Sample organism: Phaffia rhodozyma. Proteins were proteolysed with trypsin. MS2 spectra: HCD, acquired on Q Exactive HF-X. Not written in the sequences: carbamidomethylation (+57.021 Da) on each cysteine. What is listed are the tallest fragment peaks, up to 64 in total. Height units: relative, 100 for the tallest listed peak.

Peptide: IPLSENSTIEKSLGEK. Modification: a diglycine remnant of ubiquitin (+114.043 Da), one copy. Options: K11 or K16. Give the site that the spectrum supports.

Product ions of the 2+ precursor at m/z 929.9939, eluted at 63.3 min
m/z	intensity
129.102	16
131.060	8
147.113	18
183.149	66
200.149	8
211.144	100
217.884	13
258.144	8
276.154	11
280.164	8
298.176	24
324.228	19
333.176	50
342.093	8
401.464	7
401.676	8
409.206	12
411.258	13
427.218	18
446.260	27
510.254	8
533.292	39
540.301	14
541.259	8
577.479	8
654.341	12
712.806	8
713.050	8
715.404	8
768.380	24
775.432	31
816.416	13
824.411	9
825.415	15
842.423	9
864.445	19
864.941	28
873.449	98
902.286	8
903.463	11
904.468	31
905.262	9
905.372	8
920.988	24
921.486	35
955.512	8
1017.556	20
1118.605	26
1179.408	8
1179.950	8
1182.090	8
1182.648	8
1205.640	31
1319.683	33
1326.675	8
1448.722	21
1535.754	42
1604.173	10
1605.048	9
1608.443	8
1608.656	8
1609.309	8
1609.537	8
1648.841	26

Supporting ion data: y3 at 333.176, y4 at 446.260 and y5 at 533.292. Fit: K11, not K16. The modification resides on K11; written in full, IPLSENSTIEK[GG]SLGEK.

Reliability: confident, 99%
Labelled peaks: y1-H2O = 129.102, y1 = 147.113, a2 = 183.149, b2 = 211.144, y2-H2O = 258.144, y2 = 276.154, int(PLS-H2O) = 280.164, int(PLS) = 298.176, b3 = 324.228, y3 = 333.176, b4 = 411.258, int(PLSE) = 427.218, y4 = 446.260, y5 = 533.292, b5 = 540.301, int(PLSEN) = 541.259, b6 = 654.341, y13++ = 768.380, y6 = 775.432, y14-NH3++ = 816.416, b8-H2O = 824.411, b8 = 842.423, y15-H2O++ = 864.445, y15-NH3++ = 864.941, y15++ = 873.449, y7 = 904.468, p-H2O++ = 920.988, p-NH3++ = 921.486, b9 = 955.512, y8 = 1017.556, y9 = 1118.605, y10 = 1205.640, y11 = 1319.683, b11 = 1326.675, y12 = 1448.722, y13 = 1535.754, y14 = 1648.841